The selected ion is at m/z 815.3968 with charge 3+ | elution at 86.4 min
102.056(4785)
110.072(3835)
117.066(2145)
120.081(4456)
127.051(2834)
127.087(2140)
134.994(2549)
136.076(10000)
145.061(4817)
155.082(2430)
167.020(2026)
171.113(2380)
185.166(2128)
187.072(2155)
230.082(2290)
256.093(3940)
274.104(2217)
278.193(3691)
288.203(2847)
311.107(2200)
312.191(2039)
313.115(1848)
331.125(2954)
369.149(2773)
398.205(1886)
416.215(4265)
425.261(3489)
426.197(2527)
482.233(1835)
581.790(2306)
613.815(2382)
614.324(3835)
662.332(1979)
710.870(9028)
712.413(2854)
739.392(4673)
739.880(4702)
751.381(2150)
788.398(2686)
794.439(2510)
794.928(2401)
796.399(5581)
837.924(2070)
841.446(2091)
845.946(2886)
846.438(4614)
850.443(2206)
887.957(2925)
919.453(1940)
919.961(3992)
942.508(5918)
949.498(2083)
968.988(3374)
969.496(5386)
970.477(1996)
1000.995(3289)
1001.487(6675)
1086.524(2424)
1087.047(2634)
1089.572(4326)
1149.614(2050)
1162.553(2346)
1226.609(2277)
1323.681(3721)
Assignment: GSEGLYM[Oxidation]VNGPPHFTESTVFPR[Label:13C(6)]
Probability correct: 0.99
Chemical formula: C103[13C]6H160N28O34S
Precursor mass error: +4.6 ppm
From protein: Eukaryotic translation initiation factor 2A (EIF2A, Q9BY44)
Taxon: Homo sapiens
Measured neutral mass: 2443.169 Da
Order taken from the database: G1-S2, S17-V19, P21-R22
Ion assignments:
imm E	102.056
imm H	110.072
a2+	117.066
imm F	120.081
b2-H2O+	127.051
internal-GP-CO	127.087
imm Y	136.076
b2+	145.061
internal-GP	155.082
internal-GL	171.113
internal-EG	187.072
b3-H2O+	256.093
b3+	274.104
y2+	278.193
internal-YM[Oxidation]	311.107
b4-H2O+	313.115
b4+	331.125
y3+	425.261
b5-H2O+	426.197
y10++	613.815
y11++	662.332
y12++	710.870
y6+	712.413
y13++	739.392
y14++	796.399
y7+	841.446
y15++	845.946
y16++	919.453
y16++ M+1	919.961
y8+	942.508
y17-CH4SO++	968.988
y17-CH4SO++ M+1	969.496
y17++	1000.995
y9+	1089.572
y10+	1226.609
y11+	1323.681

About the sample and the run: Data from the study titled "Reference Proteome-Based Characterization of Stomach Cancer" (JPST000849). Derived from Homo sapiens. Quantitative proteomic characterization of stomach (gastric) cancer cell lines using a SILAC-labelled reference proteome as an internal standard. Several gastric cancer cell lines (SNU-1, SNU-5, SNU-16, MKN-45, MKN-74) were analysed with replicates and peptide fractionation. Sample details: strain: SNU-16; material: cells; health: stomach cancer; fraction: fraction 6. The peptides result from digestion with trypsin. MS/MS on Q Exactive, fragmentation by HCD.